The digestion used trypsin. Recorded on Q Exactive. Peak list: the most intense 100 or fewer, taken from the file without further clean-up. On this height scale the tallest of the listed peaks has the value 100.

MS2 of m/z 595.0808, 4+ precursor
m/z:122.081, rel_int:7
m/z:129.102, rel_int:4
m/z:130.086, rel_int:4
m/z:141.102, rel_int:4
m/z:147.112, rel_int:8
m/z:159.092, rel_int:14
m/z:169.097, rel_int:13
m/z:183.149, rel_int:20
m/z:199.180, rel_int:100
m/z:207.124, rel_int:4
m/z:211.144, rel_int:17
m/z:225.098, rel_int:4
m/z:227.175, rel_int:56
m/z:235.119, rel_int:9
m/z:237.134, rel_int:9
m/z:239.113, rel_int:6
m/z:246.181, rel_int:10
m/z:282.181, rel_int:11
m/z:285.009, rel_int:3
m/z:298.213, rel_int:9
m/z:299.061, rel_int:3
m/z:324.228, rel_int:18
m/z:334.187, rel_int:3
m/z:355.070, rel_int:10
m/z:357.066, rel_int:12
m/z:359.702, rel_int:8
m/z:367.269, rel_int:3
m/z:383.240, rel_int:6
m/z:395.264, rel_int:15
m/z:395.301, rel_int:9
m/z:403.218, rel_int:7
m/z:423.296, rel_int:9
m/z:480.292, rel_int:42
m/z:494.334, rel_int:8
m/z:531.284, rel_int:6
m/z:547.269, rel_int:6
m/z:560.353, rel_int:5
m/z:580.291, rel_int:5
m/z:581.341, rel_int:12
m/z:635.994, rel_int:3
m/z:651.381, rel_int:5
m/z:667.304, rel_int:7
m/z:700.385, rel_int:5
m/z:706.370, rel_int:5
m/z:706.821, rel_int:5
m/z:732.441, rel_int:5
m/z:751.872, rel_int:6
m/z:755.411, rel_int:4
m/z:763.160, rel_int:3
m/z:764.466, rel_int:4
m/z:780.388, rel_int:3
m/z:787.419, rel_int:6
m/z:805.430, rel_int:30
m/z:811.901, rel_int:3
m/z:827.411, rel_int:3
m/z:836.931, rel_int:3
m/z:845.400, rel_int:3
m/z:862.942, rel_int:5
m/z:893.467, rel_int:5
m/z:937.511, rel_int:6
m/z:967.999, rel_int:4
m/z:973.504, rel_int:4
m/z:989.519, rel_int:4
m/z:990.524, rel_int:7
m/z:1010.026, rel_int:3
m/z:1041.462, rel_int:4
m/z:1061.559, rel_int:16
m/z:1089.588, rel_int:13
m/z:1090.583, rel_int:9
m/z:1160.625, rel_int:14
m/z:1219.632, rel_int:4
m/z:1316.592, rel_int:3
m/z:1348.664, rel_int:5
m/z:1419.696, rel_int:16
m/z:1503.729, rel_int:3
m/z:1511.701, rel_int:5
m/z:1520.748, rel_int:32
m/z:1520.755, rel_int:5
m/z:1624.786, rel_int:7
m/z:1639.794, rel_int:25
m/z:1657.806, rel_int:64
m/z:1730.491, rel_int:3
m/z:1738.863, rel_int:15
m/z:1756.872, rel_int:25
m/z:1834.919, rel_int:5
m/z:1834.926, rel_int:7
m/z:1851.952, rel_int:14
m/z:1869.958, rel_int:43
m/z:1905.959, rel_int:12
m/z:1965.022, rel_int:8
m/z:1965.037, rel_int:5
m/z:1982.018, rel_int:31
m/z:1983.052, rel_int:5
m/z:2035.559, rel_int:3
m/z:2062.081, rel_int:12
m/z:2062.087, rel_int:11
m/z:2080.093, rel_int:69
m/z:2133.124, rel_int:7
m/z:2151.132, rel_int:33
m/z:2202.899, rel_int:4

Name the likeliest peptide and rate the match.
1. LLAPILVHTAEEVWSHTPHVK (99%)

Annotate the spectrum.
y1-18 at 129.102; y1-17 at 130.086; int(AP-28) at 141.102; y1 at 147.112; immonium W at 159.092; int(AP) at 169.097; int(PI-28) at 183.149; a2 at 199.180; int(PH-28) at 207.124; int(PI) at 211.144; int(SH) at 225.098; b2 at 227.175; int(PH) at 235.119; int(VH) at 237.134; int(HT) at 239.113; y2 at 246.181; int(LAP) at 282.181; b3 at 298.213; int(PIL) at 324.228; int(PHV) at 334.187; y6^2 at 359.702; a4 at 367.269; y3 at 383.240; b4 at 395.264; y7^2 at 403.218; int(PILV) at 423.296; y4 at 480.292; int(PILVH) at 560.353; y5 at 581.341; y6-18 at 700.385; y13-18^2 at 751.872; y20^3 at 755.411; y7-18 at 787.419; y7 at 805.430; y8-18 at 973.504; y11 at 1348.664; y12 at 1419.696; y13-17 at 1503.729; y13 at 1520.748; y14-18 at 1639.794; y14 at 1657.806; y15-18 at 1738.863; y15 at 1756.872; y16-18 at 1851.952; y16 at 1869.958; y17-18 at 1965.037; y17 at 1983.052; y18-18 at 2062.087; y18 at 2080.093; y19-18 at 2133.124; y19 at 2151.132

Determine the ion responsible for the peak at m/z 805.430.
The peak at m/z 805.430 is y7: the last 7 residues (SHTPHVK), charge 1+.

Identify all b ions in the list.
b2, b3 and b4.

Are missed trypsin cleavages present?
None were missed.

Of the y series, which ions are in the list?
y1, y2, y3, y4, y5, y6, y7, y11, y12, y13, y14, y15, y16, y17, y18, y19 and y20.